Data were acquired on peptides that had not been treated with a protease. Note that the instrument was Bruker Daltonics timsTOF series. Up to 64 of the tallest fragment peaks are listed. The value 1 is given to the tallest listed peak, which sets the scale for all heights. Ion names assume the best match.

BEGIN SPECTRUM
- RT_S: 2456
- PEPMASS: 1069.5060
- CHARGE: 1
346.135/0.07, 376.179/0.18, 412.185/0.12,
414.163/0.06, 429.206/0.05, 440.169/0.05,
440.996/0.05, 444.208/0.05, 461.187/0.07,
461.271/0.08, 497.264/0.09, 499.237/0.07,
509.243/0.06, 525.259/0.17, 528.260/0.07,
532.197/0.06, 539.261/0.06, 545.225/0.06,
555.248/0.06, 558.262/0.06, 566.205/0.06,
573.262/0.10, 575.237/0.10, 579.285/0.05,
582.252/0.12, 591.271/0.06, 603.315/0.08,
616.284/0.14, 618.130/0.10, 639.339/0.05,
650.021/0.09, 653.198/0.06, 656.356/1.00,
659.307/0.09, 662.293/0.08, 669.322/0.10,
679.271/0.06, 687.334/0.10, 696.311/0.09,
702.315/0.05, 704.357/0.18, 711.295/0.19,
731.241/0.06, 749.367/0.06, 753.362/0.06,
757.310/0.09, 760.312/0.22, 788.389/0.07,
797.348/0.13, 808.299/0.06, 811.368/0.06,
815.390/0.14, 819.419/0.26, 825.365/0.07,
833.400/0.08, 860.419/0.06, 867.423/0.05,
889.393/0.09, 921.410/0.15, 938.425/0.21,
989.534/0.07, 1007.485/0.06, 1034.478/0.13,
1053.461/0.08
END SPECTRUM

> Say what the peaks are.
y6 at 656.356; y7 at 819.419; b3 at 414.163; b5 at 582.252; b6 at 711.295; b8 at 938.425; int. PAEN at 412.185; int. PAENL at 525.259

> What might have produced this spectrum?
{"SYYPAENLI": "99%"}